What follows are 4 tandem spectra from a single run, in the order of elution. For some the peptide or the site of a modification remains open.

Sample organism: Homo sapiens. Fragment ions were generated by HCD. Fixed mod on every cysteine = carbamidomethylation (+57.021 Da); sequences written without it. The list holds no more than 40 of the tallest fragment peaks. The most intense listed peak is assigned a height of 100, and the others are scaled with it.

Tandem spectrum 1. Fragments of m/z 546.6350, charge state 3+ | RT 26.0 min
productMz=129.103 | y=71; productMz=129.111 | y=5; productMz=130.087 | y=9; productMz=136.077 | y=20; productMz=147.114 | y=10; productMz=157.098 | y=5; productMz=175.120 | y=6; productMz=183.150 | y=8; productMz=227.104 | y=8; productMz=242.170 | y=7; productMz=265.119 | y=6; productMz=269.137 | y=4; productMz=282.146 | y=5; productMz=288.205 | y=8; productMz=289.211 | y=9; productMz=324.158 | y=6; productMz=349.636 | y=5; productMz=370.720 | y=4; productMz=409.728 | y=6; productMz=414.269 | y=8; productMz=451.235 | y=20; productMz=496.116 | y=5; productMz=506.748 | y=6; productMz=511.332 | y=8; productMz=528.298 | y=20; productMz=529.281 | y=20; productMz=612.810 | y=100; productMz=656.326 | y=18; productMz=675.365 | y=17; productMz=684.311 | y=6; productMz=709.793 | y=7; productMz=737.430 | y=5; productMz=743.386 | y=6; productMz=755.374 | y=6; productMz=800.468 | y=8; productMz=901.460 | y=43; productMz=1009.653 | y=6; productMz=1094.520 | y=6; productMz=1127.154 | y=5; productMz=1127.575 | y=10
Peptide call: KVVSPPEPEKEEAAK
Estimated probability: 90%
Not ruled out: none found
Annotation:
productMz=129.103 | y=71 | assignment=y1-H2O; productMz=129.111 | y=5 | assignment=?; productMz=130.087 | y=9 | assignment=y1-NH3; productMz=136.077 | y=20 | assignment=?; productMz=147.114 | y=10 | assignment=y1; productMz=157.098 | y=5 | assignment=?; productMz=175.120 | y=6 | assignment=?; productMz=183.150 | y=8 | assignment=?; productMz=227.104 | y=8 | assignment=internal PE; productMz=242.170 | y=7 | assignment=?; productMz=265.119 | y=6 | assignment=?; productMz=269.137 | y=4 | assignment=?; productMz=282.146 | y=5 | assignment=internal SPP; productMz=288.205 | y=8 | assignment=?; productMz=289.211 | y=9 | assignment=?; productMz=324.158 | y=6 | assignment=internal PPE; productMz=349.636 | y=5 | assignment=?; productMz=370.720 | y=4 | assignment=?; productMz=409.728 | y=6 | assignment=?; productMz=414.269 | y=8 | assignment=b4; productMz=451.235 | y=20 | assignment=y8 2+; productMz=496.116 | y=5 | assignment=?; productMz=506.748 | y=6 | assignment=y9-H2O 2+; productMz=511.332 | y=8 | assignment=b5; productMz=528.298 | y=20 | assignment=?; productMz=529.281 | y=20 | assignment=?; productMz=612.810 | y=100 | assignment=y11 2+; productMz=656.326 | y=18 | assignment=y12 2+; productMz=675.365 | y=17 | assignment=y6; productMz=684.311 | y=6 | assignment=?; productMz=709.793 | y=7 | assignment=?; productMz=737.430 | y=5 | assignment=b7; productMz=743.386 | y=6 | assignment=?; productMz=755.374 | y=6 | assignment=?; productMz=800.468 | y=8 | assignment=?; productMz=901.460 | y=43 | assignment=y8; productMz=1009.653 | y=6 | assignment=?; productMz=1094.520 | y=6 | assignment=?; productMz=1127.154 | y=5 | assignment=?; productMz=1127.575 | y=10 | assignment=y10

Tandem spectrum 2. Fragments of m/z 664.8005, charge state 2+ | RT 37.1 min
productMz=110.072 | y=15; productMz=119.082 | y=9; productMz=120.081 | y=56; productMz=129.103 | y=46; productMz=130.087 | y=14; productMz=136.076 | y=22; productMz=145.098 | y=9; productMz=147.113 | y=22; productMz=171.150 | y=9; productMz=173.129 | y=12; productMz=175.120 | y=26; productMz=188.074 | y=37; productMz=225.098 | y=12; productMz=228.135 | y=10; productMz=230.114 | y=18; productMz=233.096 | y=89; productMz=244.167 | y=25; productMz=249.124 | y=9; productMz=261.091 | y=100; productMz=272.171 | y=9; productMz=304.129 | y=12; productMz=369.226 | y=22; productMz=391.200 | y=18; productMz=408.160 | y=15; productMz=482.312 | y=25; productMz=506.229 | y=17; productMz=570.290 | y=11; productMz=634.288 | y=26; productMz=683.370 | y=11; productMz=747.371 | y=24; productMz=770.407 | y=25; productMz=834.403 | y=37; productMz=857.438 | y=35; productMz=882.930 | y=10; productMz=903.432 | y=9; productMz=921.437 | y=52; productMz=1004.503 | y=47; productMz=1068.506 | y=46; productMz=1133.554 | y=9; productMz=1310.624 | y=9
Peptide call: MEFSSLQDM[Oxidation]PK
Estimated probability: 99%
Not ruled out: none found
Annotation:
productMz=110.072 | y=15 | assignment=?; productMz=119.082 | y=9 | assignment=?; productMz=120.081 | y=56 | assignment=imm(F); productMz=129.103 | y=46 | assignment=y1-H2O; productMz=130.087 | y=14 | assignment=y1-NH3; productMz=136.076 | y=22 | assignment=?; productMz=145.098 | y=9 | assignment=?; productMz=147.113 | y=22 | assignment=y1; productMz=171.150 | y=9 | assignment=?; productMz=173.129 | y=12 | assignment=?; productMz=175.120 | y=26 | assignment=?; productMz=188.074 | y=37 | assignment=?; productMz=225.098 | y=12 | assignment=?; productMz=228.135 | y=10 | assignment=?; productMz=230.114 | y=18 | assignment=?; productMz=233.096 | y=89 | assignment=a2; productMz=244.167 | y=25 | assignment=y2; productMz=249.124 | y=9 | assignment=?; productMz=261.091 | y=100 | assignment=b2; productMz=272.171 | y=9 | assignment=?; productMz=304.129 | y=12 | assignment=?; productMz=369.226 | y=22 | assignment=?; productMz=391.200 | y=18 | assignment=y3; productMz=408.160 | y=15 | assignment=b3; productMz=482.312 | y=25 | assignment=?; productMz=506.229 | y=17 | assignment=y4; productMz=570.290 | y=11 | assignment=y5-CH4SO; productMz=634.288 | y=26 | assignment=y5; productMz=683.370 | y=11 | assignment=y6-CH4SO; productMz=747.371 | y=24 | assignment=y6; productMz=770.407 | y=25 | assignment=y7-CH4SO; productMz=834.403 | y=37 | assignment=y7; productMz=857.438 | y=35 | assignment=y8-CH4SO; productMz=882.930 | y=10 | assignment=?; productMz=903.432 | y=9 | assignment=y8-H2O; productMz=921.437 | y=52 | assignment=y8; productMz=1004.503 | y=47 | assignment=y9-CH4SO; productMz=1068.506 | y=46 | assignment=y9; productMz=1133.554 | y=9 | assignment=y10-CH4SO; productMz=1310.624 | y=9 | assignment=?

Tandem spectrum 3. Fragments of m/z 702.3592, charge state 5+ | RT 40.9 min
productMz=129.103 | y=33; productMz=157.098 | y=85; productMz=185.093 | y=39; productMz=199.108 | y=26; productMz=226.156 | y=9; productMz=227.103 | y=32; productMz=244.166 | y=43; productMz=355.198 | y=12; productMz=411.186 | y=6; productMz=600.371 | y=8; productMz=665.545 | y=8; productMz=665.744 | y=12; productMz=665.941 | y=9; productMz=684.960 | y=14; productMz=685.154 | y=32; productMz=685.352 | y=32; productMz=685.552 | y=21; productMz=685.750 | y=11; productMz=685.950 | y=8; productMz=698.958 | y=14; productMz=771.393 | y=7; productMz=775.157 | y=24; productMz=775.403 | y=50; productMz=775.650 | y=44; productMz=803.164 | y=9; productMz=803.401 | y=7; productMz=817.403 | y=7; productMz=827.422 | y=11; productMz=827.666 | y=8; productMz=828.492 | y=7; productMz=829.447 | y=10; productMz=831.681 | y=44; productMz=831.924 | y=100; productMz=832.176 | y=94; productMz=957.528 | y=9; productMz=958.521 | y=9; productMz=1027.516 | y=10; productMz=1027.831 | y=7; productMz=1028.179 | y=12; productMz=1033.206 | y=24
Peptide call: SPPEPEKEEAAKEEATKEEEAIKEEVVKEPK
Estimated probability: 60%
Not ruled out: none found
Annotation:
productMz=129.103 | y=33 | assignment=y1-H2O; productMz=157.098 | y=85 | assignment=a2; productMz=185.093 | y=39 | assignment=b2; productMz=199.108 | y=26 | assignment=?; productMz=226.156 | y=9 | assignment=y2-H2O; productMz=227.103 | y=32 | assignment=?; productMz=244.166 | y=43 | assignment=y2; productMz=355.198 | y=12 | assignment=y3-H2O; productMz=411.186 | y=6 | assignment=b4; productMz=600.371 | y=8 | assignment=y5; productMz=665.545 | y=8 | assignment=y29 5+; productMz=665.744 | y=12 | assignment=y29 5+ 13C; productMz=665.941 | y=9 | assignment=y29 5+ 13C2; productMz=684.960 | y=14 | assignment=?; productMz=685.154 | y=32 | assignment=?; productMz=685.352 | y=32 | assignment=?; productMz=685.552 | y=21 | assignment=?; productMz=685.750 | y=11 | assignment=?; productMz=685.950 | y=8 | assignment=?; productMz=698.958 | y=14 | assignment=precursor-NH3 5+; productMz=771.393 | y=7 | assignment=?; productMz=775.157 | y=24 | assignment=?; productMz=775.403 | y=50 | assignment=?; productMz=775.650 | y=44 | assignment=?; productMz=803.164 | y=9 | assignment=?; productMz=803.401 | y=7 | assignment=?; productMz=817.403 | y=7 | assignment=?; productMz=827.422 | y=11 | assignment=?; productMz=827.666 | y=8 | assignment=?; productMz=828.492 | y=7 | assignment=y7; productMz=829.447 | y=10 | assignment=?; productMz=831.681 | y=44 | assignment=?; productMz=831.924 | y=100 | assignment=?; productMz=832.176 | y=94 | assignment=?; productMz=957.528 | y=9 | assignment=y8; productMz=958.521 | y=9 | assignment=?; productMz=1027.516 | y=10 | assignment=?; productMz=1027.831 | y=7 | assignment=?; productMz=1028.179 | y=12 | assignment=?; productMz=1033.206 | y=24 | assignment=y27 3+

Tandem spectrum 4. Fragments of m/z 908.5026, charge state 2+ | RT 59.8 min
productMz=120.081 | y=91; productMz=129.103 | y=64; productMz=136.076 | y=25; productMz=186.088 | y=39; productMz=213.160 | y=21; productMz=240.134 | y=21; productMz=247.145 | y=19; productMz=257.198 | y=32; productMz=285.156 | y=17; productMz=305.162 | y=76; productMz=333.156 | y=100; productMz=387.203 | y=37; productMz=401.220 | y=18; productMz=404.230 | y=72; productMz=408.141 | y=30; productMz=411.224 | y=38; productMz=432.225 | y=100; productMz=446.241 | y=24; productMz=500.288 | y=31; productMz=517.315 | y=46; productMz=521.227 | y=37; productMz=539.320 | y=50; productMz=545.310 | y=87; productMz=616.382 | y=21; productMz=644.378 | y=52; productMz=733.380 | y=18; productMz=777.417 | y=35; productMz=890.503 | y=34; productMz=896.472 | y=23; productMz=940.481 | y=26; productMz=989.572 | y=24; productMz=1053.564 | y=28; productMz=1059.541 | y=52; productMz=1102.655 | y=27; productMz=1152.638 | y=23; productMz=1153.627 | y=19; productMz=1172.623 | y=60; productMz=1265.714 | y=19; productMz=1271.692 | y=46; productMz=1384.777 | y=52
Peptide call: GGAFVLVLYDEIKKYT
Estimated probability: 99%
Not ruled out: none found
Annotation:
productMz=120.081 | y=91 | assignment=imm(F); productMz=129.103 | y=64 | assignment=?; productMz=136.076 | y=25 | assignment=imm(Y); productMz=186.088 | y=39 | assignment=b3; productMz=213.160 | y=21 | assignment=internal VL; productMz=240.134 | y=21 | assignment=?; productMz=247.145 | y=19 | assignment=internal FV; productMz=257.198 | y=32 | assignment=internal KK; productMz=285.156 | y=17 | assignment=?; productMz=305.162 | y=76 | assignment=a4; productMz=333.156 | y=100 | assignment=b4; productMz=387.203 | y=37 | assignment=?; productMz=401.220 | y=18 | assignment=?; productMz=404.230 | y=72 | assignment=a5; productMz=408.141 | y=30 | assignment=internal YDE; productMz=411.224 | y=38 | assignment=y3; productMz=432.225 | y=100 | assignment=b5; productMz=446.241 | y=24 | assignment=?; productMz=500.288 | y=31 | assignment=?; productMz=517.315 | y=46 | assignment=a6; productMz=521.227 | y=37 | assignment=internal LYDE; productMz=539.320 | y=50 | assignment=y4; productMz=545.310 | y=87 | assignment=b6; productMz=616.382 | y=21 | assignment=a7; productMz=644.378 | y=52 | assignment=b7; productMz=733.380 | y=18 | assignment=?; productMz=777.417 | y=35 | assignment=?; productMz=890.503 | y=34 | assignment=?; productMz=896.472 | y=23 | assignment=y7; productMz=940.481 | y=26 | assignment=?; productMz=989.572 | y=24 | assignment=?; productMz=1053.564 | y=28 | assignment=?; productMz=1059.541 | y=52 | assignment=y8; productMz=1102.655 | y=27 | assignment=?; productMz=1152.638 | y=23 | assignment=?; productMz=1153.627 | y=19 | assignment=?; productMz=1172.623 | y=60 | assignment=y9; productMz=1265.714 | y=19 | assignment=?; productMz=1271.692 | y=46 | assignment=y10; productMz=1384.777 | y=52 | assignment=y11